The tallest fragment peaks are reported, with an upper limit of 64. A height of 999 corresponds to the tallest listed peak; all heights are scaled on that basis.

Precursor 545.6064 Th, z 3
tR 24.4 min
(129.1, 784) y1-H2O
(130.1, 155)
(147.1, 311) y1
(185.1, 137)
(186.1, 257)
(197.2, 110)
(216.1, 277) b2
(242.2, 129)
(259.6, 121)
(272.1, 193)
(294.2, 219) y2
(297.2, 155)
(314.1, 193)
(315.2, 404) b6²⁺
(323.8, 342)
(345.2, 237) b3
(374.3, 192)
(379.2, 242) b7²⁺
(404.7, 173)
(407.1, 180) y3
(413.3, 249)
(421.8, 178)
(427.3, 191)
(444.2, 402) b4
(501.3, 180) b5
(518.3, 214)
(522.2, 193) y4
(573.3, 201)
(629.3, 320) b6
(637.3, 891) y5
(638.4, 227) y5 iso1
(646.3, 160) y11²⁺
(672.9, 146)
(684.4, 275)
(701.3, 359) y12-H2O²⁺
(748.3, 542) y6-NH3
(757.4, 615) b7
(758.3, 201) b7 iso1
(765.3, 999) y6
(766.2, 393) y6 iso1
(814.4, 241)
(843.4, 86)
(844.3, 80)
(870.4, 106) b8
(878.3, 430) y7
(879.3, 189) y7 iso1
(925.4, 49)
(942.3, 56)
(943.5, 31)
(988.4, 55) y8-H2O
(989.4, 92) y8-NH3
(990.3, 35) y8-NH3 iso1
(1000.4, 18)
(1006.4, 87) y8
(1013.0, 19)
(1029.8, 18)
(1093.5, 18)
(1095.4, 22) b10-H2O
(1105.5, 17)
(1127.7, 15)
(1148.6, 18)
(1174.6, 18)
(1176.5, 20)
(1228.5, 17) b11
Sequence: SKEVGQQLQDDLM[Oxidation]K, probability 99%
PTMs: oxidation on M13 | Molecular formula: C67H115N19O26S | Error: -0.5 ppm | Intensity explained: 68% | Bonds covered: 12 of 13 | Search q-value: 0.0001 | Species: Mus musculus | Precursor neutral mass: 1633.797 Da | Residues the ladder does not order: S1-K2

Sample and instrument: Organism(s): Mus musculus. The sample: strain: Swiss; material: brain synaptic membrane fraction; time: postnatal day 15; extract: co-immunoprecipitation, on-bead tryptic digest. Protease for the digest: trypsin. Spectra from Orbitrap Fusion, fragmentation method HCD. Fragments were measured at unit resolution, so match them within 0.5 m/z.